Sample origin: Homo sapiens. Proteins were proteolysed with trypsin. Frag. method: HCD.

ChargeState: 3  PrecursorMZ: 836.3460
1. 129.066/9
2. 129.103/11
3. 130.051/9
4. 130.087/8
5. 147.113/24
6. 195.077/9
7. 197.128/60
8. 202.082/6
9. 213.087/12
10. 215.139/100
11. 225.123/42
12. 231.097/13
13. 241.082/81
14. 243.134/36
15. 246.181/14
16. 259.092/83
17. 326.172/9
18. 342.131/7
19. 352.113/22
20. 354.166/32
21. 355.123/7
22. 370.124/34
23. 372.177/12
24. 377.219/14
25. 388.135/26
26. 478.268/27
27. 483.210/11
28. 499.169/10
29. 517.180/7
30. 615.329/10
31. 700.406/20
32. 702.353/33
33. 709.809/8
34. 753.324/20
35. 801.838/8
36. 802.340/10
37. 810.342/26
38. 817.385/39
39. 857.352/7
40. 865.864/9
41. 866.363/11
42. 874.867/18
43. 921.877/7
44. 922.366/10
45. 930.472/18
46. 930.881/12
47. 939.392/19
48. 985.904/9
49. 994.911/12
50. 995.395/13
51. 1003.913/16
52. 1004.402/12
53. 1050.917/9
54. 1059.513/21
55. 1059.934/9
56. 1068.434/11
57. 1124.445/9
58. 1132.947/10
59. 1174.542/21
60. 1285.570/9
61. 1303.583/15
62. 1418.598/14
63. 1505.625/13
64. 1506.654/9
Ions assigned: y1 +K = 147.113 | y2 +V = 246.181 | y3 +M = 377.219 | y4 +T = 478.268 | y5 +H = 615.329 | y6 +S = 702.353 | y7 +D = 817.385 | y8 +L = 930.472 | y9 +E = 1059.513 | y10 +D = 1174.542 | y11 +E = 1303.583 | y12 +D = 1418.598 | y12²⁺ = 709.809 | y13 +S = 1505.625 | y13²⁺ = 753.324 | y14²⁺ +N = 810.342 | y15²⁺ +E = 874.867 | y16²⁺ +E = 939.392 | y17²⁺ +E = 1003.913 | y18²⁺ +E = 1068.434 | y19²⁺ +E = 1132.947 | b2 +EL = 243.134 | b3 +E = 372.177 | y1-H2O = 129.103 | y1-NH3 = 130.087 | y11-H2O = 1285.570 | y14-NH3²⁺ = 801.838 | y15-H2O²⁺ = 865.864 | y15-NH3²⁺ = 866.363 | y16-NH3²⁺ = 930.881 | y17-H2O²⁺ = 994.911 | y17-NH3²⁺ = 995.395 | y19-NH3²⁺ = 1124.445 | b2-H2O = 225.123 | b3-H2O = 354.166 | b4-H2O = 483.210 | a2 = 215.139 | NS internal = 202.082 | EE-CO internal = 231.097 | EE-H2O internal = 241.082 | EE internal = 259.092 | EEE-H2O internal = 370.124 | EEE internal = 388.135 | EEEE internal = 517.180 | y14-NH3²⁺ isotope = 802.340
Sequence: ELEEEEENSDEDELDSHTMVK, confident
Formula: C100H155N25O48S
Bonds covered: 19 of 20
From protein: Serine/threonine-protein kinase 3 (STK3, Q13188)
Location: 308-328
Taxon: Homo sapiens
Observed mass: 2506.016 Da
Residues whose order the peaks leave open: E1-L2